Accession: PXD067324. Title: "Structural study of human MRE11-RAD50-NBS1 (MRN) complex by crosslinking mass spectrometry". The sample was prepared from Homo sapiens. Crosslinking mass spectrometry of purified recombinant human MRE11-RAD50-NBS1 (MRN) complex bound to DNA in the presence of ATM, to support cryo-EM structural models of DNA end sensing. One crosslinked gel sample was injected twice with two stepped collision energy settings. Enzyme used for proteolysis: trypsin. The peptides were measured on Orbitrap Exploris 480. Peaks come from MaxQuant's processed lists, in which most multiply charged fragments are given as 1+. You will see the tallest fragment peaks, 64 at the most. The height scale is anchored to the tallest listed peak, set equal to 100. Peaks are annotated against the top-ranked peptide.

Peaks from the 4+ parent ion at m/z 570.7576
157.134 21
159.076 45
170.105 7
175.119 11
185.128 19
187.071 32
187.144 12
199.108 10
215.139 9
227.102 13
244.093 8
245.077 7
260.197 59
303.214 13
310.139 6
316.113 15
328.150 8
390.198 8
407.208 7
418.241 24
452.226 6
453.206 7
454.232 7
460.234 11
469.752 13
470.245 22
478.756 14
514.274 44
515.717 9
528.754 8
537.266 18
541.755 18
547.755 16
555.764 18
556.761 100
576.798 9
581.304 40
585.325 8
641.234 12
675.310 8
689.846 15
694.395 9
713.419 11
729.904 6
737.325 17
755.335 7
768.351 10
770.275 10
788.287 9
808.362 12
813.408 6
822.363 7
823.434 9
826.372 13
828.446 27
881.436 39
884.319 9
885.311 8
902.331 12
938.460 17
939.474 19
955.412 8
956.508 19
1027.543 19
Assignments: 303.214 (y2 +RK), 418.241 (y3 +N[+0.9840]), 581.304 (y4 +Y), 694.395 (y5 +I), 823.434 (y6 +E), 938.460 (y7 +D), 576.798 (y9²⁺ +TL), 689.846 (y11²⁺ +PE), 460.234 (y11³⁺), 788.287 (b7), 902.331 (b8 +N), 641.234 (b6-H2O), 770.275 (b7-H2O), 884.319 (b8-H2O), 885.311 (b8-NH3), 310.139 (internal PET-H2O), 328.150 (internal PET)
ID: EM[+15.9949]SHSAENPETLDEIYN[+0.9840]RK
Probability: 80%
Runners-up: EMSH[+15.9949]SAENPETLDEIYN[+0.9840]RK (prob. 20%)
The site of the modification is ambiguous.
Taxon: Homo sapiens